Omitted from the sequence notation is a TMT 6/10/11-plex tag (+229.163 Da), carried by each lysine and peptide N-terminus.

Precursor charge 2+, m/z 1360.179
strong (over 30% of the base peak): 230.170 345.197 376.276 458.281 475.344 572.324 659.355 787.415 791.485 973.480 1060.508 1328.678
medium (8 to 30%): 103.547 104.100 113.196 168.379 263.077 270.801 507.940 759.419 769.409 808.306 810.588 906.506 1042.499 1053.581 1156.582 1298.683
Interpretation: DLNSQADSLM[Oxidation]TSSAFDTSQVK
P(correct): 99%
PTMs: oxidation on M10 | Chemical formula: C108[13C]8H189N27[15N]2O43S | Bonds covered: 13 of 20 | Neutral mass: 2718.343 Da | Order not fixed by the main ion series: A6-D7, L9-T11, S12-A14, T17-Q19
Fragment ions: 376.276 y1, 475.344 y2, 791.485 y5, 906.506 y6, 1053.581 y7, 1298.683 y10, 345.197 b1, 458.281 b2, 572.324 b3, 659.355 b4, 787.415 b5, 973.480 b7, 1060.508 b8, 769.409 b5-H2O, 1042.499 b8-H2O, 759.419 a5, 230.170 intact tag

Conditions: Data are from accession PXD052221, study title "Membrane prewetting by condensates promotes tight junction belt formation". The material is from Canis lupus familiaris. Cleaved with trypsin. For these measurements the instrument was Orbitrap Fusion Lumos.